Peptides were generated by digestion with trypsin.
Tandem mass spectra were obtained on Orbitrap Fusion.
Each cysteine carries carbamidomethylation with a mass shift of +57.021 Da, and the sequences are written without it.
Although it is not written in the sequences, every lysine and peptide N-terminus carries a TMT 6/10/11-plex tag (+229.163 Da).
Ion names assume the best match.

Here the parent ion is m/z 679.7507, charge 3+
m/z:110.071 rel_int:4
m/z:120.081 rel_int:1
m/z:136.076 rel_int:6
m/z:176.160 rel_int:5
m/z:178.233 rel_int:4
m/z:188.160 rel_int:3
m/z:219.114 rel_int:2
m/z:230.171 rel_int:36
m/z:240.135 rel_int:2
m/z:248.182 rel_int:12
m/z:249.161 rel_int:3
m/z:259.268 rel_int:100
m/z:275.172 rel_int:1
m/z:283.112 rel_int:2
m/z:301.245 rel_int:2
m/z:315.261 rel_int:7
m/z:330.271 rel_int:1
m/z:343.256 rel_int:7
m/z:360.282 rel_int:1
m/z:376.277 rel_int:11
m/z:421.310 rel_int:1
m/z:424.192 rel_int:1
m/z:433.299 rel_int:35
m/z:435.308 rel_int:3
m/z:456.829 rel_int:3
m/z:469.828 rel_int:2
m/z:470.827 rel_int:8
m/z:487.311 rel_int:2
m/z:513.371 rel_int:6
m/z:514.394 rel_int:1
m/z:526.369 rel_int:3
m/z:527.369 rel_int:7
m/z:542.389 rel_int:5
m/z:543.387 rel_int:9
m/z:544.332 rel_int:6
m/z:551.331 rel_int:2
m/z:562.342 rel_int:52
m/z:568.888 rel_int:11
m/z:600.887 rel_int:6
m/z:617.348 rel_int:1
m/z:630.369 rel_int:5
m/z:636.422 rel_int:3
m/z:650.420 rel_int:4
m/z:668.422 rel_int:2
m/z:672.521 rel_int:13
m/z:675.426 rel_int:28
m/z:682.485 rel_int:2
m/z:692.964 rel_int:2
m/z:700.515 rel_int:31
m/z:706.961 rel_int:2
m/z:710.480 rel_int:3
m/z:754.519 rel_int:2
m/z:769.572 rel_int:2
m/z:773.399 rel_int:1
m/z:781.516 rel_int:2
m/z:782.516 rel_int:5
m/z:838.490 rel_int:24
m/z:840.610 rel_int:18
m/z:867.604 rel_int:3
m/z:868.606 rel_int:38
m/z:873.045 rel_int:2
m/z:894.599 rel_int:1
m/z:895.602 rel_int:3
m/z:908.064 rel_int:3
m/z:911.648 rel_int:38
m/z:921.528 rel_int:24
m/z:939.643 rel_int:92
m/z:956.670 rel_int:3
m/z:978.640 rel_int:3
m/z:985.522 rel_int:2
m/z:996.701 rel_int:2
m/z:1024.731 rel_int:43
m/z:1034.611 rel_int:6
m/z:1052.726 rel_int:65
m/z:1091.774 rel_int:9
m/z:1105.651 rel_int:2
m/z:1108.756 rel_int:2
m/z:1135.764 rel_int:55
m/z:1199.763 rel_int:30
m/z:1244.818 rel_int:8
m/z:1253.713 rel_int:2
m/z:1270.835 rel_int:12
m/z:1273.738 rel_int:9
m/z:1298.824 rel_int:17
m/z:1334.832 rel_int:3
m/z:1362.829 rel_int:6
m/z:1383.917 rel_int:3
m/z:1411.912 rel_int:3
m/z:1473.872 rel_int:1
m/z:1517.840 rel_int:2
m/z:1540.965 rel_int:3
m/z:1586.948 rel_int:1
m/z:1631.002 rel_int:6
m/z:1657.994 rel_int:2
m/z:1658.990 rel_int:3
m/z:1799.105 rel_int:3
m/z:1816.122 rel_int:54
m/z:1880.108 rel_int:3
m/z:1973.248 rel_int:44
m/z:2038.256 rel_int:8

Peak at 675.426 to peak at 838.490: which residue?
The step is 163.064; tyrosine (Y) has residue mass 163.063 and matches it.

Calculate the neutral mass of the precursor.
2036.230 Da, where the mass equals 3 times (m/z − 1.00728).

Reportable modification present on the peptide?
Yes, report oxidation on M7.

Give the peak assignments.
939.643 is b5 | 1052.726 is b6 | 1135.764 is b7-64 | 562.342 is y3 | 1024.731 is a6 | 868.606 is b4 | 911.648 is a5 | 230.171 is intact tag | 433.299 is y2 | 700.515 is b2 | 1199.763 is b7 | 675.426 is y4 | 921.528 is y6-64 | 838.490 is y5 | 840.610 is a4 | 1298.824 is b8-64 | 672.521 is a2 | 376.277 is y1 | 1273.738 is y10-64 | 343.256 is b1 | 315.261 is a1 | 1362.829 is b8 | 544.332 is y3-18 | 1034.611 is y7-64 | 1631.002 is y11-64 | 136.076 is immonium Y | 1334.832 is a8 | 1540.965 is b10-64 | 1411.912 is b9-64 | 1105.651 is y8-64 | 769.572 is a3 | 240.135 is internal PAA | 985.522 is y6 | 1586.948 is b10-18 | 424.192 is internal IM(ox)Y

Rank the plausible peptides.
LKPAAIM(ox)YIEGK
ID confidence: high, 99%

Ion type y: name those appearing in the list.
y1, y2, y3, y4, y5 and y6.